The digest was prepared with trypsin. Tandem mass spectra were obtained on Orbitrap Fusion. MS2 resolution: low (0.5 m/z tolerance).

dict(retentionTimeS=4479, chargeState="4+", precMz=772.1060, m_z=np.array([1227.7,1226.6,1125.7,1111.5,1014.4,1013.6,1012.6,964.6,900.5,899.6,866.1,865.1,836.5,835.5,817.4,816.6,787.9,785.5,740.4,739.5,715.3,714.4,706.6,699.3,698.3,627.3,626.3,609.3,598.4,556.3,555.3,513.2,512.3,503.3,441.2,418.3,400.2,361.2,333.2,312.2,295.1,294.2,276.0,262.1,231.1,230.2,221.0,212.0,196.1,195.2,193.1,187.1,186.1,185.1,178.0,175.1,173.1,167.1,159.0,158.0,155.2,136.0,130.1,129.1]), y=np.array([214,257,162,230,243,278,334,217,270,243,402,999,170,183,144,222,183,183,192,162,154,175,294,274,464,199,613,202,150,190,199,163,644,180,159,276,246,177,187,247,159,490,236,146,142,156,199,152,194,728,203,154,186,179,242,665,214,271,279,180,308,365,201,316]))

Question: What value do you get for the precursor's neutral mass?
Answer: In daltons, 3084.395, from (m/z − 1.00728) × 4.

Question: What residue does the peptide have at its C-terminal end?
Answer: Arginine, written R.

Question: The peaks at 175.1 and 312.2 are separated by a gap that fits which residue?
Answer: The peaks are 137.1 apart, matching histidine (H) with residue mass 137.1.

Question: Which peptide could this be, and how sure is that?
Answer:
  GHVFNALGDCLDDPGYGKDFEHWSIHR: very strong

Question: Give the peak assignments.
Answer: 136.0 -> Y immonium, 159.0 -> W immonium, 167.1 -> a_2+, 175.1 -> y_1+, 195.2 -> b_2+, 221.0 -> b_4++, 294.2 -> b_3+, 312.2 -> y_2+, 418.3 -> y_6++, 441.2 -> b_4+, 512.3 -> y_4+, 513.2 -> y_4+ isotope, 555.3 -> b_5+, 609.3 -> b_6-NH3+, 626.3 -> b_6+, 627.3 -> b_6+ isotope, 698.3 -> y_5+, 699.3 -> y_5+ isotope, 706.6 -> y_11++, 739.5 -> b_7+, 787.9 -> y_12++, 816.6 -> y_13++, 835.5 -> y_6+, 865.1 -> y_14++, 964.6 -> y_7+ or y_25+++, 1111.5 -> y_8+, 1226.6 -> y_9+, 1227.7 -> y_9+ isotope

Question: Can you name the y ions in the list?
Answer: y1, y2, y4, y5, y6, y8, y9, y11, y12, y13 and y14.

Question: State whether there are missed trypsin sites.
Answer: The number of missed sites is 1: after K18.

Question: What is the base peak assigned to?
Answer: m/z 865.1 is identified as y_14++, representing the last 14 residues (PGYGKDFEHWSIHR), charge 2+.

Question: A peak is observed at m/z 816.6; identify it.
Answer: The signal at m/z 816.6 corresponds to y_13++, namely the last 13 residues (GYGKDFEHWSIHR), charge 2+.